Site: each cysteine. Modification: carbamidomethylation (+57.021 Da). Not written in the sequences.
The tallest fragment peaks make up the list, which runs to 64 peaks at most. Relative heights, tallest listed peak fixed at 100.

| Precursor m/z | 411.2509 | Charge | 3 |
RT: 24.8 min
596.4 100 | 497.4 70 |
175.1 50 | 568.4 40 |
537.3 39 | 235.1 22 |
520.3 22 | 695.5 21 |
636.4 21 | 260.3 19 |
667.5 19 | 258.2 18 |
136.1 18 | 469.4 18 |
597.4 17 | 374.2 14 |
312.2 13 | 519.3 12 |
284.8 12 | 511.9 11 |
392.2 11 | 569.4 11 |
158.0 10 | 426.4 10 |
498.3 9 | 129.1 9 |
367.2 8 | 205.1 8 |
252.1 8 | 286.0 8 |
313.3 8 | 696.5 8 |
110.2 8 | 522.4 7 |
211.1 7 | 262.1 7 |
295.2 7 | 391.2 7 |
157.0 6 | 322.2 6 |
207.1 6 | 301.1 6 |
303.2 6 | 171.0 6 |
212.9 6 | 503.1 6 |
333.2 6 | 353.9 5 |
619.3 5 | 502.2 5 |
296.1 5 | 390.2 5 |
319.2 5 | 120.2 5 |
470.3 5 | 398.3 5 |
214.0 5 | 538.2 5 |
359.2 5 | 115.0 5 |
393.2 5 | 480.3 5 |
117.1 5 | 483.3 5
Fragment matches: 175.1 -> y1+ +R; 312.2 -> y2+ +H; 537.3 -> y4+ +QP; 636.4 -> y5+ +V; 426.4 -> b4+; 497.4 -> b5+ +A; 596.4 -> b6+ +V; 695.5 -> b7+ +V; 391.2 -> y3-H2O+; 392.2 -> y3-NH3+; 519.3 -> y4-H2O+; 520.3 -> y4-NH3+ or b10-H2O++; 110.2 -> Imm-H; 498.3 -> b5+ isotope; 538.2 -> y4+ isotope; 597.4 -> b6+ isotope; 696.5 -> b7+ isotope
Leading candidate: GRVIAVVQPHR
Confidence: 0.98
Elemental formula: C54H94N20O13 | Share of listed intensity explained: 50% | Bonds covered: 6 of 10 | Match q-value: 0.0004 | Precursor neutral mass: 1230.731 Da

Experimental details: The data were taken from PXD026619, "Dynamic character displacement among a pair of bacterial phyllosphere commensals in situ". The study's record names Rhizobium sp. Leaf68 and Sphingomonas sp. Leaf257. Peptides were generated by digestion with trypsin. For these measurements the instrument was Orbitrap Fusion and fragmentation was done by HCD. Expect fragment mass errors of up to 0.5 m/z.